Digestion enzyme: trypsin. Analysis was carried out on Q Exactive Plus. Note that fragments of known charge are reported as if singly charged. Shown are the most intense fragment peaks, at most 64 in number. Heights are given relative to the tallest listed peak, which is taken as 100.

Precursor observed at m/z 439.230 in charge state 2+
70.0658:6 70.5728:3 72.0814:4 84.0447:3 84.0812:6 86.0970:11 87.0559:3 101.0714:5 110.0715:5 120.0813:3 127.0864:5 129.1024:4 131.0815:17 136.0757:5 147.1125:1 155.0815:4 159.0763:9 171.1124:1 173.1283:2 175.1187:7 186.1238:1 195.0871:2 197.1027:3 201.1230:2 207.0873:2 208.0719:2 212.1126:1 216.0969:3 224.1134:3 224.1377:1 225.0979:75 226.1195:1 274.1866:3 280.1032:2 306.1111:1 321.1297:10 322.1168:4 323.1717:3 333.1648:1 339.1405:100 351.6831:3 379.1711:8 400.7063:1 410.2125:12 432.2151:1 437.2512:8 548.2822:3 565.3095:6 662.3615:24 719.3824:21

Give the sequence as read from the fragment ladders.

The precursor has m/z 439.230 and charge 2+, which gives a neutral mass of 876.445 Da.

Beginning at water plus a proton (19.018), read the y ions from the C-terminus:
y1 175.1187: +156.1009 = R
y2 274.1866: +99.0679 = V
y3 437.2512: +163.0646 = Y
y4 565.3095: +128.0583 = Q
y5 662.3615: +97.0520 = P
y6 719.3824: +57.0209 = G
Spacing between the final y ion and MH+: 158.07 = a gap that fits A + S, or G + T (order open)

Start at 1.007 (a proton) and follow the b series from the N-terminus:
b2 159.0763: +158.0690 = a gap that fits A + S, or G + T (order open)
b3 216.0969: +57.0206 = G

Result: {158.0690}GPQYVR, incomplete where a mass is shown.

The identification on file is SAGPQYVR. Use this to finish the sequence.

- SA: calculated 158.069, observed 158.0690
Whole peptide: calculated 876.445 Da, measured 876.445.

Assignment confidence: 99%
Peaks accounted for: imm P = 70.07, imm V = 72.08, imm Q-NH3 = 84.04, imm Q = 101.07, a2 = 131.08, imm Y = 136.08, b2 = 159.08, y1 = 175.12, b3 = 216.10, int AGP = 226.12, y2 = 274.19, y5-NH3²⁺ = 323.17, y6-NH3²⁺ = 351.68, y3 = 437.25, y4-NH3 = 548.28, y4 = 565.31, y5 = 662.36, y6 = 719.38